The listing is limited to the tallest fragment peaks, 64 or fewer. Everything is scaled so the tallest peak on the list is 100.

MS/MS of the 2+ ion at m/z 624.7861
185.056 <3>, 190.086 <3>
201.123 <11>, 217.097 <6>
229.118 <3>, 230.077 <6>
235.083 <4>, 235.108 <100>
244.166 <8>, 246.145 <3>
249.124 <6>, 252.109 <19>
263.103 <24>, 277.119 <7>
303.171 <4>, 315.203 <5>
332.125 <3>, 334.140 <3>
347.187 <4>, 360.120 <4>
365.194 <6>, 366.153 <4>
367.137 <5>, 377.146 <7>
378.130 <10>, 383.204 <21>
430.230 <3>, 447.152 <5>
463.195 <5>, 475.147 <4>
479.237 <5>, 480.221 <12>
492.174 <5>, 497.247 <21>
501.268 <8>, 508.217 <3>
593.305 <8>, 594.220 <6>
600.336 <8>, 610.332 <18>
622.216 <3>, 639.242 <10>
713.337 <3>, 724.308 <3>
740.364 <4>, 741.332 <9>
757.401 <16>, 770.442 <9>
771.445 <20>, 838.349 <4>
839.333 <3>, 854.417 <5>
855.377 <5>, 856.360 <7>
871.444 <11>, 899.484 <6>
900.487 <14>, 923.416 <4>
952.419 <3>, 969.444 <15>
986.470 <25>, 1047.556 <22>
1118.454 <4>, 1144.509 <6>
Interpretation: DFDNFINHNL
Confidence: very strong, 99%
Calculated monoisotopic mass: 1247.5571 Da
Explained intensity: 61%
Bond coverage: 7 of 9
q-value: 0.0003
Neutral mass: 1247.558 Da
Peptide ends: one end was not made by the enzyme
Fragment matches: y_2 +NL (246.15), y_3 +H (383.20), y_4 +N (497.25), y_5 +I (610.33), y_6 +F (757.40), y_7 +N (871.44), y_8 +D (986.47), b_2 +DF (263.10), b_3 +D (378.13), b_4 +N (492.17), b_5 +F (639.24), y_2-NH3 (229.12), y_3-H2O (365.19), y_4-H2O (479.24), y_4-NH3 (480.22), y_5-NH3 (593.31), y_7-NH3 (854.42), y_8-NH3 (969.44), b_3-H2O (360.12), b_4-NH3 (475.15), b_5-NH3 (622.22), a_2 (235.11), internal-DN (230.08), internal-NH (252.11), internal-NHN (366.15), internal-FDN (377.15)

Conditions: The sample is from Saccharomyces cerevisiae. Recorded for this sample: material: affinity pull-down eluate. Protease: trypsin. Source instrument: Orbitrap Fusion Lumos. The peak lists were processed by MaxQuant, which moves fragments of known charge to their 1+ m/z.